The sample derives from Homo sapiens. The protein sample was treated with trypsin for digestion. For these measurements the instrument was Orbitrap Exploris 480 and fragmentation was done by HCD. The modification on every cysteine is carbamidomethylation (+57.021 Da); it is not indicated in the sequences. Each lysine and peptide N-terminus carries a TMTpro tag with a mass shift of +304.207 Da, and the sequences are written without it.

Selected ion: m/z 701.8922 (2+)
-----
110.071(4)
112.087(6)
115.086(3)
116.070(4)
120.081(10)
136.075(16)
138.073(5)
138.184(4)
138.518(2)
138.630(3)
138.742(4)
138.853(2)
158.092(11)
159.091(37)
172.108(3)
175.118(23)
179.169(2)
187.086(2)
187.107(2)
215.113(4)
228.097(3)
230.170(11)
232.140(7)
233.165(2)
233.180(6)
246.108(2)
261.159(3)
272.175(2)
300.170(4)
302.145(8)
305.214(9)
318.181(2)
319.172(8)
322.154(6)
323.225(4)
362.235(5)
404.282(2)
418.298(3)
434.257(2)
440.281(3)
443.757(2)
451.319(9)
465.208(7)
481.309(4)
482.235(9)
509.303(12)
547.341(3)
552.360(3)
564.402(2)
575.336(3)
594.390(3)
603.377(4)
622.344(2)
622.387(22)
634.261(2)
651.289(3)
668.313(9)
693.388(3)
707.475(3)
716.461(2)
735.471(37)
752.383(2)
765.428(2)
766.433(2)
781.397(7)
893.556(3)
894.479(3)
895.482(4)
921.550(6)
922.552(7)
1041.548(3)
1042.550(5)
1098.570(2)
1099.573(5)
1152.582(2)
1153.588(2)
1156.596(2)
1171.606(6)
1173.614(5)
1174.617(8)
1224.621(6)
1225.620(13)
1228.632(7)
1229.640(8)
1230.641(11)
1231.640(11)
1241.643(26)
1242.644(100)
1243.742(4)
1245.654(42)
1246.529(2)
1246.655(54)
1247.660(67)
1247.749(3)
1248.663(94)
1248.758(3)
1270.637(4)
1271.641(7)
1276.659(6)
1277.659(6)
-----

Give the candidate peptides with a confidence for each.
1. GFLLWYSGR [0.99]

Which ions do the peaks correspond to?
Imm-R-NH3 at 112.087, Imm-F at 120.081, Imm-Y at 136.075, y1-NH3 at 158.092, Imm-W at 159.091, y1 at 175.118, y2-NH3 at 215.113, y2 at 232.140, y3-NH3 at 302.145, whole tag at 305.214, y3 at 319.172, b1 at 362.235, y4-NH3 at 465.208, a2 at 481.309, y4 at 482.235, b2 at 509.303, a3 at 594.390, b3 at 622.387, y5-NH3 at 651.289, y5 at 668.313, a4 at 707.475, b4 at 735.471, y6 at 781.397, a5 at 893.556, y7 at 894.479, b5 at 921.550, b5 iso1 at 922.552, y8 at 1041.548

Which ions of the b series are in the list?
b1, b2, b3, b4 and b5.